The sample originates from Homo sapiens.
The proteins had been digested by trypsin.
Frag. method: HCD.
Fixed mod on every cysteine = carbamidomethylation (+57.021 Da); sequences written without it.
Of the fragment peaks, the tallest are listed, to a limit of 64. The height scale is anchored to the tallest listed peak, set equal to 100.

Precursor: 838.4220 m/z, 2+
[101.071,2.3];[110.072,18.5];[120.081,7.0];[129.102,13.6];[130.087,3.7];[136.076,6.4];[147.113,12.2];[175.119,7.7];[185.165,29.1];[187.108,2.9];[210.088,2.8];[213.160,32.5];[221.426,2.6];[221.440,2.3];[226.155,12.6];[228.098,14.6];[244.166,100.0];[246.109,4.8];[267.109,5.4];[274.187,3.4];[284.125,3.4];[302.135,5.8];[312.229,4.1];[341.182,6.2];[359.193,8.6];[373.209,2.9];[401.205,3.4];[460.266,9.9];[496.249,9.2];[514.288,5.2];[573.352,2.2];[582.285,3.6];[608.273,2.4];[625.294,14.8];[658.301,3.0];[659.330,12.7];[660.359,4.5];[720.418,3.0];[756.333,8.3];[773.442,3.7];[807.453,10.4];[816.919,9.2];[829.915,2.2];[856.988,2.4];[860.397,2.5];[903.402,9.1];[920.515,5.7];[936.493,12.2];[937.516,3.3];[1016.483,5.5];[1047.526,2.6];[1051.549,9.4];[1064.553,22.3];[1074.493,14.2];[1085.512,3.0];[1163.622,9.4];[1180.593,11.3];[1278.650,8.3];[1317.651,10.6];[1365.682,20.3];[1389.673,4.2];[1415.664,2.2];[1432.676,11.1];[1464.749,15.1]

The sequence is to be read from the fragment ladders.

With m/z 838.4220 and charge 2+, the precursor has a neutral mass of 1674.829 Da.

Here is the y series, read from the C-terminus and starting from water plus a proton (19.018):
y1 147.113: +128.095 = K
y2 244.166: +97.053 = P
y? 660.359: +416.193 = an unassigned stretch
y? 773.442: +113.083 = L/I
y? 920.515: +147.073 = F
y? 1051.549: +131.034 = M
y? 1180.593: +129.044 = E
Interval from the last y ion to the full peptide (MH+): 495.24 = an unassigned stretch

b series from the N-terminal end, starting value H+ (1.007):
b2 246.109: +245.102 = possibly M + N (order not shown)
b3 359.193: +113.084 = L/I
b4 496.249: +137.056 = H
b5 625.294: +129.045 = E
b6 756.333: +131.039 = M
b7 903.402: +147.069 = F
b8 1016.483: +113.081 = L/I
b? 1317.651: +301.168 = an unassigned stretch
b? 1432.676: +115.025 = D
MH+ - H2O - last b ion: 225.15 = possibly K + P (order not shown)

So far the sequence reads {245.102}LHEMFL{301.168}DPK, with masses in place of the unread parts. L stands for leucine or isoleucine, which have the same mass.

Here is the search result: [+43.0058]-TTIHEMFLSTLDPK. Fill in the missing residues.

Gap 245.102 -> [+43.0058]-TT (245.101)
Gap 301.168 -> STL (301.164)
Its calculated mass is 1674.829 Da, and the precursor gives 1674.829.

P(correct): 0.99
Fragment annotation: {"147.113": "y1+", "244.166": "y2+", "660.359": "y6+", "773.442": "y7+", "920.515": "y8+", "1051.549": "y9+", "1180.593": "y10+", "246.109": "b2+", "359.193": "b3+", "496.249": "b4+", "625.294": "b5+", "756.333": "b6+", "903.402": "b7+", "1016.483": "b8+", "1317.651": "b11+", "659.330": "b11++", "1432.676": "b12+", "129.102": "y1-H2O+", "130.087": "y1-NH3+", "226.155": "y2-H2O+", "582.285": "y10-NH3++", "228.098": "b2-H2O+", "341.182": "b3-H2O+", "1085.512": "b9-H2O+", "829.915": "p-NH3++", "267.109": "int(HE)", "110.072": "immonium H", "120.081": "immonium F"}